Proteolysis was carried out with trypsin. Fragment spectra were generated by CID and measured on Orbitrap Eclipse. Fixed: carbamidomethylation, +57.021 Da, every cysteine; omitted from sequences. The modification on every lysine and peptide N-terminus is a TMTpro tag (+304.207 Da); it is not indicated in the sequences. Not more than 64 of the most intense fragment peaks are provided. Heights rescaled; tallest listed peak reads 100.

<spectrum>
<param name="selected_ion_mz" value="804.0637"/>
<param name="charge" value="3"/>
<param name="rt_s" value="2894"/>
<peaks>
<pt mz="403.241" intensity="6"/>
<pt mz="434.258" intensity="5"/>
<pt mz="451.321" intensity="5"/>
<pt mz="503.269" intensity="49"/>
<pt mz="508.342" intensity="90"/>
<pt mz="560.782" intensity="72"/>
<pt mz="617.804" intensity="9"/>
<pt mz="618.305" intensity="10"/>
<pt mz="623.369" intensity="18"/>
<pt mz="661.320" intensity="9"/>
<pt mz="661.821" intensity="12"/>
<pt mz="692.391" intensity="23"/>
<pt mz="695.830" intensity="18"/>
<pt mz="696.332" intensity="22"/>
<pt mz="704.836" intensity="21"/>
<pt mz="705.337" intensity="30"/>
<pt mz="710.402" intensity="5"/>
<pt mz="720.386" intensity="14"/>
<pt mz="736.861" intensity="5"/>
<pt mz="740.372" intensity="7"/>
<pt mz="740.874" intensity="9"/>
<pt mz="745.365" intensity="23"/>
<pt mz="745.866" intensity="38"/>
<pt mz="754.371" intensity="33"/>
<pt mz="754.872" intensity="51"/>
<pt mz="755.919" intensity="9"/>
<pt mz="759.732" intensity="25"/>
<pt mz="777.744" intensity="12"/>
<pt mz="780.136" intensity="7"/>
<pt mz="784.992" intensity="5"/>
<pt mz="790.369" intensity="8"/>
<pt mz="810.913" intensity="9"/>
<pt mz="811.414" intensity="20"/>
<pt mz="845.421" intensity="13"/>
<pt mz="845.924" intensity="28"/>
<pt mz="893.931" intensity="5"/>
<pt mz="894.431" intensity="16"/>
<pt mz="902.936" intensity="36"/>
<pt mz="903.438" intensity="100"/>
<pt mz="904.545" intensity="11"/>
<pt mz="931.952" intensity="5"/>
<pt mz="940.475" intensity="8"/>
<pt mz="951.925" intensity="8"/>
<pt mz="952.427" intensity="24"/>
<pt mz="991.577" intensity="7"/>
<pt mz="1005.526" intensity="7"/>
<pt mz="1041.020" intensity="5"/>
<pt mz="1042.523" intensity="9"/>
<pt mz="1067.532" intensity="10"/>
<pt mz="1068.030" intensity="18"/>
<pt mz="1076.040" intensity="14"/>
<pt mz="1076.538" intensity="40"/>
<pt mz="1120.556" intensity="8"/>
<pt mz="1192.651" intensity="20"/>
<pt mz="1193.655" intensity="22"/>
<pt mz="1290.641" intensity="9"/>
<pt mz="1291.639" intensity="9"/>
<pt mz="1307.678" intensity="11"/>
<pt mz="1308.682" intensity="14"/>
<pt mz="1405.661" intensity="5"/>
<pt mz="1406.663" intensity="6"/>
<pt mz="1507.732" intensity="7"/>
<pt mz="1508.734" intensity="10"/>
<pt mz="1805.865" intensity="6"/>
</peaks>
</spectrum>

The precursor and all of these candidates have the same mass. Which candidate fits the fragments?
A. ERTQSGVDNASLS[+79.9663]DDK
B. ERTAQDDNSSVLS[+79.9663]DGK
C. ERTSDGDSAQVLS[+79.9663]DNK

Select B (ERTAQDDNSSVLS[+79.9663]DGK).

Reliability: secure
Annotation:
y1: 451.321
y2: 508.342
y3: 623.369
y4: 790.369
y10: 1405.661
b1: 434.258
b6: 1005.526
b6(2+): 503.269
b7: 1120.556
b7(2+): 560.782
b8(2+): 617.804
b9(2+): 661.320
b10(2+): 704.836
b11: 1507.732
b11(2+): 754.371
b12(2+): 810.913
b14(2+): 951.925
y4-98: 692.391
y5-98(2+): 403.241
y6-98: 904.545
y7-98: 991.577
y9-98: 1192.651
y10-98: 1307.678
b10-18(2+): 695.830
b11-18(2+): 745.365
b13-98(2+): 845.421
b14-98(2+): 902.936
b8(2+) 13C: 618.305
b9(2+) 13C: 661.821
b10-18(2+) 13C: 696.332
b10(2+) 13C: 705.337
b11-18(2+) 13C: 745.866
b11(2+) 13C: 754.872
y9-98 13C: 1193.655
y10-98 13C: 1308.682
y10 13C: 1406.663
b11 13C: 1508.734